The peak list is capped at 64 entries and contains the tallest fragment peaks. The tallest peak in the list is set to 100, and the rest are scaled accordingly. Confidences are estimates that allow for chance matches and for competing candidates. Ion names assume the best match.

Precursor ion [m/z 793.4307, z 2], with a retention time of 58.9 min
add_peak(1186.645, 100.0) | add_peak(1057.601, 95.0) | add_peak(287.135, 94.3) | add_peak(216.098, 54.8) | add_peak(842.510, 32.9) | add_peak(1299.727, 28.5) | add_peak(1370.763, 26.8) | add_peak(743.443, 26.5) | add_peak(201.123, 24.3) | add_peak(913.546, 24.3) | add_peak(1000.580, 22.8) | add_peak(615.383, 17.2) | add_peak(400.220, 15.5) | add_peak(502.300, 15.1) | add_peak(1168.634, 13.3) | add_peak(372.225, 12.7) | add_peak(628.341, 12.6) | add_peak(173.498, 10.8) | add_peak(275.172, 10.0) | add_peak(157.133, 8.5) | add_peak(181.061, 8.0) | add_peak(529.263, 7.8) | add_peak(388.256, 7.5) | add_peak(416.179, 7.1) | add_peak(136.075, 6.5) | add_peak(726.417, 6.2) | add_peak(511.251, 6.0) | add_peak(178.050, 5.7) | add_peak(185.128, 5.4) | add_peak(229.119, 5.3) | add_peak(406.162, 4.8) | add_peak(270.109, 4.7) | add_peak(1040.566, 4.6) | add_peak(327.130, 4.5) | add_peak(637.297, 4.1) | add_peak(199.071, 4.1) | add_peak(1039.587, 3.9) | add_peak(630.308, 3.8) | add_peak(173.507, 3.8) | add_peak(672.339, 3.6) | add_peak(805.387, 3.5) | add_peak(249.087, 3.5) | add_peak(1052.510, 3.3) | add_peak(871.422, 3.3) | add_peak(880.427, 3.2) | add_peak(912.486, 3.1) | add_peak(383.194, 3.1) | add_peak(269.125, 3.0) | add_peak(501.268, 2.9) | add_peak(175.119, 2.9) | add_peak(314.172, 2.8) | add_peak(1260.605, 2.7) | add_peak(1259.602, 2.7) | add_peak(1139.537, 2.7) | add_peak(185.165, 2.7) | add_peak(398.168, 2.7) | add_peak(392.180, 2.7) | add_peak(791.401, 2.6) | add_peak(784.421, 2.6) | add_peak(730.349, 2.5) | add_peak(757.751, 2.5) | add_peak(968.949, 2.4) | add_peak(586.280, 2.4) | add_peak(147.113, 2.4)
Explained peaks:
147.113	y1 +K
275.172	y3 +GA
388.256	y4 +L
502.300	y5 +N
615.383	y6 +L
743.443	y7 +Q
842.510	y8 +V
913.546	y9 +A
1000.580	y10 +S
1057.601	y11 +G
1186.645	y12 +E
1299.727	y13 +I
1370.763	y14 +A
216.098	b2 +SQ
287.135	b3 +A
400.220	b4 +I
529.263	b5 +E
586.280	b6 +G
201.123	y2-17
726.417	y7-17
1039.587	y11-18
1040.566	y11-17
1168.634	y12-18
199.071	b2-17
269.125	b3-18
270.109	b3-17
383.194	b4-17
511.251	b5-18
372.225	a4
501.268	a5
784.421	prec-18^2
157.133	AI-28 internal
185.128	AI internal
314.172	AIE internal
Top candidate: SQAIEGSAVQLNLGAK
Conf.: confident, 99%
Formula: C67H116N20O24
Monoisotopic mass: 1584.8471 Da
Precursor error: -0.2 ppm
Intensity explained: 84%
Backbone bonds with an ion: 13 of 15
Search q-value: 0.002
Taxon: Sus scrofa
Neutral mass: 1584.847 Da
Cleavage: one end was not made by the enzyme
Order not fixed by the main ion series: S1-Q2, G14-A15

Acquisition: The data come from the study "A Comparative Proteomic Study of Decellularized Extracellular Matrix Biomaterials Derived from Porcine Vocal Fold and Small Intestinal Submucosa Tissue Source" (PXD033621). The material is from Sus scrofa. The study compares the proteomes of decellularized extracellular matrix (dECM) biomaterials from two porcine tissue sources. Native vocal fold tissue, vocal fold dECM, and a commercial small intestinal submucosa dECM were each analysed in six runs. Sample details: material: vocal fold; treatment: decellularized. Digestion protease: trypsin. Instrument used: Orbitrap Fusion.